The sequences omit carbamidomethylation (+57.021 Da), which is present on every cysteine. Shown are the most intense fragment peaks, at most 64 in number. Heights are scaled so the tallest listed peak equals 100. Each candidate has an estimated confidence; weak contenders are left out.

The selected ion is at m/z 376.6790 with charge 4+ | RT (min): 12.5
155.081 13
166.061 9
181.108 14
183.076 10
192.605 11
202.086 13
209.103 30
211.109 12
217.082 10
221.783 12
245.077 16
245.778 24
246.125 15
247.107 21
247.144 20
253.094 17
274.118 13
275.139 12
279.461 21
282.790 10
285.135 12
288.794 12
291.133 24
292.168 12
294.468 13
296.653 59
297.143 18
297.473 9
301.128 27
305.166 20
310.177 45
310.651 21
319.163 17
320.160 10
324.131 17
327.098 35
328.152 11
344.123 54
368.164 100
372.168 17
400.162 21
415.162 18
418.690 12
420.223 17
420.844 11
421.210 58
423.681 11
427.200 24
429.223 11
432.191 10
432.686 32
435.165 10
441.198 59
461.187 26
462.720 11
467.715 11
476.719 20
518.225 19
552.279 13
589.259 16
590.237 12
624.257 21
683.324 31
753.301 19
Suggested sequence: KYHAHDEANQYK, confident, 98%
Modified residues: none; Elemental formula: C66H94N20O21; Bonds covered: 6 of 11; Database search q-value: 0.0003; Taxon: Cupriavidus metallidurans
Peak identities: 310.177 y2 +YK, 552.279 y4 +NQ, 292.168 b2 +KY, 429.223 b3 +H, 319.163 b5²⁺ +AH, 441.198 b7²⁺ +DE, 294.468 b7³⁺, 476.719 b8²⁺ +A, 420.223 y3-H2O, 421.210 y3-NH3, 211.109 y3-NH3²⁺, 275.139 b2-NH3, 310.651 b5-NH3²⁺, 368.164 b6-NH3²⁺, 432.191 b7-H2O²⁺, 432.686 b7-NH3²⁺, 467.715 b8-H2O²⁺, 589.259 b10-NH3²⁺, 324.131 internal-AHD, 372.168 internal-YHA, 461.187 internal-HAHD

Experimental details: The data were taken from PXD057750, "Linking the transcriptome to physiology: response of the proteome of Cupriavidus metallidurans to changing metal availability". The sample originates from Cupriavidus metallidurans CH34. The sample: medium: Tris-buffered mineral salt medium with sodium gluconate. The protease used was trypsin. The fragmentation method was HCD, and the measurements were made on Orbitrap Exploris 480.